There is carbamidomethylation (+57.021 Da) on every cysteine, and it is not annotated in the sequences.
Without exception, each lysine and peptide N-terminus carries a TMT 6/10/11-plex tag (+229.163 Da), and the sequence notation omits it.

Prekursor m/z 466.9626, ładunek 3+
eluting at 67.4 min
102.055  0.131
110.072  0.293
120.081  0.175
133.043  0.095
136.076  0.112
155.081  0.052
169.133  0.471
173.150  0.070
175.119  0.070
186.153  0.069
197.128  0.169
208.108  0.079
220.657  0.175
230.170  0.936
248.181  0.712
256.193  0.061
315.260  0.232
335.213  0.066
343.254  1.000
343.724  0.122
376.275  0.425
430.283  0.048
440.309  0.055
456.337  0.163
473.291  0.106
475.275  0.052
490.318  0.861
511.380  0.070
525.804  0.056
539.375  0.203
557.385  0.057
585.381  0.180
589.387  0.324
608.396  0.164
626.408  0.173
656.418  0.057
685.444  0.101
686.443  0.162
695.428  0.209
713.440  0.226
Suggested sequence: LPVSSPVNK
Chance of being right: 0.99
Runners-up: none
Modifications: only the fixed ones
Calculated monoisotopic mass: 1397.8648 Da
Precursor error: +0.8 ppm
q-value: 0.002
Observed mass: 1397.866 Da
Stretches of unproven order: none
Interpreted peaks:
169.133: int PV-CO
197.128: int PV
230.170: whole tag
315.260: a1
335.213: y4-NH3++
343.254: b1
343.724: y4++
376.275: y1
440.309: b2
473.291: y2-NH3
490.318: y2
511.380: a3
539.375: b3
589.387: y3
608.396: b4-H2O
626.408: b4
685.444: a5
686.443: y4
695.428: b5-H2O
713.440: b5

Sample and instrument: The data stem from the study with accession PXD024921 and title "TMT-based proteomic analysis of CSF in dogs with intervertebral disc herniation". Sample from Canis lupus familiaris. Experimental condition: material: cerebrospinal fluid; multiplexed groups: intervertebral disc herniation and healthy control, with pooled internal standard. Protein digestion was performed with trypsin. Source instrument: Q Exactive Plus.